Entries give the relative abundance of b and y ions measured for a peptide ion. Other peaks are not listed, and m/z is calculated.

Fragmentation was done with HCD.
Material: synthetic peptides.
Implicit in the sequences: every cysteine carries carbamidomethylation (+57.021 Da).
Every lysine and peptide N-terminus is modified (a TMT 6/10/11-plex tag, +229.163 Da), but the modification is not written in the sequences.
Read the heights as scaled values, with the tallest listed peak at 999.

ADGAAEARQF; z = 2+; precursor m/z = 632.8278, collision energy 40
166.09 | 70 = y1; 294.14 | 50 = y2; 301.21 | 250 = b1; 416.23 | 999 = b2;
450.25 | 30 = y3; 473.26 | 70 = b3; 486.26 | 180 = b8 2+; 521.28 | 370 = y4;
544.29 | 200 = b4; 550.29 | 20 = b9 2+; 615.33 | 250 = b5; 650.33 | 10 = y5;
721.36 | 30 = y6; 744.37 | 290 = b6; 792.40 | 20 = y7; 815.41 | 110 = b7;
849.42 | 589 = y8; 964.45 | 130 = y9

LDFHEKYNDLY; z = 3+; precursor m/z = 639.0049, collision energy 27
182.08 | 105 = y1; 295.17 | 105 = y2; 371.71 | 316 = b4 2+; 436.23 | 263 = b5 2+;
458.28 | 999 = b2; 605.35 | 368 = b3; 614.86 | 578 = b6 2+; 655.83 | 105 = y8 2+;
696.39 | 316 = b7 2+; 729.37 | 631 = y9 2+; 742.41 | 105 = b4; 753.41 | 210 = b8 2+;
810.92 | 736 = b9 2+; 867.47 | 263 = b10 2+; 1044.56 | 210 = y6; 1173.60 | 210 = y7

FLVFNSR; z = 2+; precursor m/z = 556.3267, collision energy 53
175.12 | 400 = y1; 262.15 | 120 = y2; 376.19 | 50 = y3; 377.24 | 999 = b1;
490.32 | 739 = b2; 523.26 | 40 = y4; 589.39 | 230 = b3; 622.33 | 30 = y5;
735.41 | 20 = y6; 736.46 | 20 = b4

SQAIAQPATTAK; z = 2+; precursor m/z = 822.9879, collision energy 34
317.20 | 190 = b1; 376.28 | 320 = y1; 409.25 | 10 = y6 2+; 445.26 | 300 = b2;
447.31 | 200 = y2; 516.30 | 589 = b3; 548.36 | 160 = y3; 629.38 | 549 = b4;
649.41 | 150 = y4; 700.42 | 430 = b5; 720.45 | 50 = y5; 817.50 | 999 = y6;
828.48 | 679 = b6; 945.56 | 120 = y7; 996.57 | 40 = b8; 1016.59 | 240 = y8;
1097.62 | 30 = b9; 1129.68 | 70 = y9; 1198.66 | 20 = b10; 1200.71 | 50 = y10;
1269.70 | 20 = b11; 1328.77 | 20 = y11

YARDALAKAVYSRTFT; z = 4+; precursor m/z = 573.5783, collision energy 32
120.07 | 143 = y1; 310.69 | 428 = b3 2+; 368.20 | 999 = b4 2+; 506.64 | 285 = b10 3+;
561.00 | 285 = b11 3+; 590.01 | 285 = b12 3+; 651.37 | 428 = y9 2+; 686.89 | 714 = y10 2+;
743.43 | 428 = y11 2+; 774.38 | 428 = y6; 778.95 | 714 = y12 2+; 836.47 | 285 = y13 2+;
944.48 | 143 = y8

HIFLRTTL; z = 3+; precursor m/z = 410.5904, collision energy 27
132.10 | 70 = y1; 184.12 | 110 = b1 2+; 240.66 | 50 = b2 2+; 314.19 | 40 = b3 2+;
367.23 | 999 = b1; 375.73 | 40 = y6 2+; 432.27 | 10 = y7 2+; 448.79 | 30 = b5 2+;
480.31 | 250 = b2; 490.30 | 120 = y4; 499.31 | 20 = b6 2+; 549.83 | 110 = b7 2+;
603.38 | 330 = y5; 627.38 | 20 = b3; 750.45 | 320 = y6; 863.53 | 20 = y7

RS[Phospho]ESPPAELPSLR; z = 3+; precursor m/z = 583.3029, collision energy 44
175.12 | 999 = y1; 193.64 | 430 = b1 2+; 236.65 | 60 = y4 2+; 277.14 | 460 = b2 2+;
288.20 | 310 = y2; 341.66 | 70 = b3 2+; 375.24 | 90 = y3; 385.18 | 70 = b4 2+;
386.27 | 260 = b1; 433.70 | 30 = b5 2+; 472.29 | 789 = y4; 482.23 | 50 = b6 2+;
517.75 | 40 = b7 2+; 582.27 | 60 = b8 2+; 585.37 | 410 = y5; 714.41 | 170 = y6;
785.45 | 250 = y7; 882.50 | 390 = y8; 979.56 | 180 = y9; 1066.59 | 50 = y10

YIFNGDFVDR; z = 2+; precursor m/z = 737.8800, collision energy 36
175.12 | 989 = y1; 290.15 | 70 = y2; 389.21 | 40 = y3; 393.23 | 769 = b1;
506.32 | 519 = b2; 536.28 | 999 = y4; 651.31 | 30 = y5; 653.39 | 270 = b3;
708.33 | 110 = y6; 767.43 | 140 = b4; 822.37 | 130 = y7; 824.45 | 80 = b5;
939.48 | 989 = b6; 969.44 | 340 = y8; 1082.53 | 350 = y9; 1086.55 | 240 = b7;
1185.61 | 60 = b8; 1300.64 | 260 = b9

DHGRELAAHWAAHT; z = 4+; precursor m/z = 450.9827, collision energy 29
120.07 | 140 = y1; 257.12 | 110 = y2; 293.14 | 20 = y5 2+; 328.16 | 50 = y3;
336.85 | 10 = b7 3+; 345.20 | 340 = b1; 348.19 | 20 = b4 2+; 361.67 | 70 = y6 2+;
399.20 | 120 = y4; 406.22 | 170 = b9 3+; 412.71 | 20 = b5 2+; 468.24 | 160 = b10 3+;
469.26 | 50 = b6 2+; 482.26 | 10 = b2; 486.24 | 170 = y13 3+; 491.92 | 260 = b11 3+;
504.77 | 310 = b7 2+; 515.60 | 210 = b12 3+; 540.29 | 999 = b8 2+; 561.29 | 20 = b13 3+;
585.28 | 160 = y5; 608.82 | 460 = b9 2+; 701.86 | 20 = b10 2+; 737.38 | 60 = b11 2+;
772.90 | 80 = b12 2+; 1079.58 | 20 = b8

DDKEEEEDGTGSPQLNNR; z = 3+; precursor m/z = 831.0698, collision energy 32
175.12 | 60 = y1; 289.16 | 30 = y2; 345.20 | 90 = b1; 371.20 | 70 = y6 2+;
403.20 | 50 = y3; 409.24 | 30 = b3 2+; 460.22 | 180 = b2; 473.77 | 130 = b4 2+;
516.29 | 50 = y4; 538.29 | 180 = b5 2+; 602.81 | 200 = b6 2+; 644.35 | 20 = y5;
667.33 | 190 = b7 2+; 724.84 | 999 = b8 2+; 741.40 | 190 = y6; 753.35 | 110 = b9 2+;
803.88 | 140 = b10 2+; 828.43 | 50 = y7; 832.39 | 110 = b11 2+; 875.90 | 230 = b12 2+;
885.45 | 110 = y8; 986.50 | 20 = y9; 988.46 | 60 = b14 2+; 1016.49 | 110 = y16 2+;
1043.52 | 270 = y10; 1045.00 | 20 = b15 2+; 1074.01 | 40 = y17 2+; 1102.02 | 10 = b16 2+;
1158.55 | 70 = y11; 1159.05 | 40 = b17 2+; 1287.59 | 20 = y12; 1416.64 | 10 = y13

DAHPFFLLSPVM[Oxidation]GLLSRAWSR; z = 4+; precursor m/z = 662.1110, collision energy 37
175.12 | 110 = y1; 262.15 | 20 = y2; 277.15 | 220 = b3 2+; 325.68 | 140 = b4 2+;
338.19 | 30 = y5 2+; 345.20 | 150 = b1; 399.21 | 390 = b5 2+; 416.23 | 370 = b2;
448.23 | 20 = y3; 463.59 | 10 = y12 3+; 472.75 | 340 = b6 2+; 519.27 | 40 = y4;
523.30 | 50 = y9 2+; 529.29 | 100 = b7 2+; 553.29 | 999 = b3; 585.83 | 20 = b8 2+;
596.82 | 20 = y10 2+; 629.35 | 20 = b9 2+; 646.35 | 20 = y11 2+; 694.88 | 60 = y12 2+;
698.38 | 20 = y18 3+; 738.39 | 90 = y13 2+; 794.94 | 80 = y14 2+; 795.43 | 80 = b19 3+;
797.41 | 30 = b5; 851.48 | 60 = y15 2+; 875.48 | 10 = y7; 925.01 | 60 = y16 2+;
944.48 | 20 = b6; 998.55 | 20 = y17 2+; 1045.59 | 20 = y9; 1057.57 | 20 = b7

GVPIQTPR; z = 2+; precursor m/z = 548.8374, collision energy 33
175.12 | 170 = y1; 272.17 | 240 = y2; 287.19 | 290 = b1; 373.22 | 50 = y3;
386.26 | 999 = b2; 483.31 | 40 = b3; 501.28 | 40 = y4; 596.40 | 370 = b4;
614.36 | 30 = y5; 711.41 | 769 = y6; 724.46 | 330 = b5; 810.48 | 50 = y7;
825.50 | 280 = b6

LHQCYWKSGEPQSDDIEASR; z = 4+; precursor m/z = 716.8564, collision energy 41
175.12 | 350 = y1; 240.66 | 160 = b2 2+; 262.15 | 140 = y2; 304.69 | 490 = b3 2+;
333.19 | 460 = y3; 343.25 | 729 = b1; 384.70 | 509 = b4 2+; 462.23 | 500 = y4;
466.24 | 120 = b5 2+; 480.31 | 999 = b2; 492.27 | 160 = b7 3+; 540.29 | 80 = b9 3+;
559.28 | 50 = b6 2+; 575.31 | 749 = y5; 583.29 | 100 = y14 3+; 608.37 | 360 = b3;
690.34 | 529 = y6; 737.91 | 100 = b7 2+; 768.40 | 140 = b4; 781.42 | 70 = b8 2+;
805.37 | 180 = y7; 809.93 | 130 = b9 2+; 874.45 | 280 = b10 2+; 892.40 | 649 = y8;
931.47 | 90 = b5; 1020.46 | 70 = y9; 1117.51 | 220 = y10

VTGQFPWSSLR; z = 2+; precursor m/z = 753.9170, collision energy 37
175.12 | 579 = y1; 288.20 | 80 = y2; 329.24 | 629 = b1; 375.24 | 80 = y3;
430.29 | 170 = b2; 462.27 | 100 = y4; 487.31 | 140 = b3; 615.37 | 769 = b4;
648.35 | 40 = y5; 745.40 | 639 = y6; 762.43 | 999 = b5; 859.49 | 30 = b6;
892.47 | 180 = y7; 1020.53 | 70 = y8; 1045.57 | 100 = b7; 1077.55 | 290 = y9;
1132.60 | 80 = b8; 1178.60 | 749 = y10; 1219.63 | 60 = b9; 1332.71 | 140 = b10